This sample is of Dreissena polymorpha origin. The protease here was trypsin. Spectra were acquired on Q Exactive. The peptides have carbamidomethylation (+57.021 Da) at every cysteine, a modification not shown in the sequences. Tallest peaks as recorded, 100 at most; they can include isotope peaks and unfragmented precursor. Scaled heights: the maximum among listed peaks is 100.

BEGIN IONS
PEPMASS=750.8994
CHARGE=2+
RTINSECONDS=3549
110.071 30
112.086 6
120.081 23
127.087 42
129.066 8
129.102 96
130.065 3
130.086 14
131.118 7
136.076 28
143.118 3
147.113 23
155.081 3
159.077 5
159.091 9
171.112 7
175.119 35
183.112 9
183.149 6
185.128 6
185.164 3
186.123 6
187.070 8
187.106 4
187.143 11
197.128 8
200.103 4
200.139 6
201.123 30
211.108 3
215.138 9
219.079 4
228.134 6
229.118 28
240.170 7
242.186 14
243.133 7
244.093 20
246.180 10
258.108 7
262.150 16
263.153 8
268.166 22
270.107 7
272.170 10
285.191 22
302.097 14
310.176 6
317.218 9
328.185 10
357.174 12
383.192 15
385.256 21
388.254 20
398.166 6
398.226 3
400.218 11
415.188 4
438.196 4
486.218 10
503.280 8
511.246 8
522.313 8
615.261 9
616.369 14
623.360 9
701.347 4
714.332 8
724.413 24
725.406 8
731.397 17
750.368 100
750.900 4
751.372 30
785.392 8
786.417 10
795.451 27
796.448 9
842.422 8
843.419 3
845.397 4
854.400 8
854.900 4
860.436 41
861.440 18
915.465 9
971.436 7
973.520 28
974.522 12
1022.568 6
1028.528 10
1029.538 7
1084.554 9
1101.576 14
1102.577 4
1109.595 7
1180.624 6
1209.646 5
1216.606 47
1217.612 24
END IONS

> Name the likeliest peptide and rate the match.
  LK(+43.01)DQIEDIDAAVK (0.90)

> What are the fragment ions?
147.113 y1, 246.180 y2, 317.218 y3, 388.254 y4, 503.280 y5, 616.369 y6, 731.397 y7, 860.436 y8, 973.520 y9, 1101.576 y10, 1216.606 y11, 285.191 b2, 400.218 b3, 129.102 y1-H2O, 130.086 y1-NH3, 842.422 y8-H2O, 1084.554 y10-NH3, 268.166 b2-NH3, 383.192 b3-NH3, 511.246 b4-NH3, 623.360 b5-H2O, 750.900 parent^2, 258.108 internal DAA, 357.174 internal DQI, 486.218 internal DQIE, 843.419 y8-H2O iso1, 861.440 y8 iso1, 974.522 y9 iso1, 1102.577 y10 iso1, 1217.612 y11 iso1

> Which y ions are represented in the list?
y1, y2, y3, y4, y5, y6, y7, y8, y9, y10 and y11.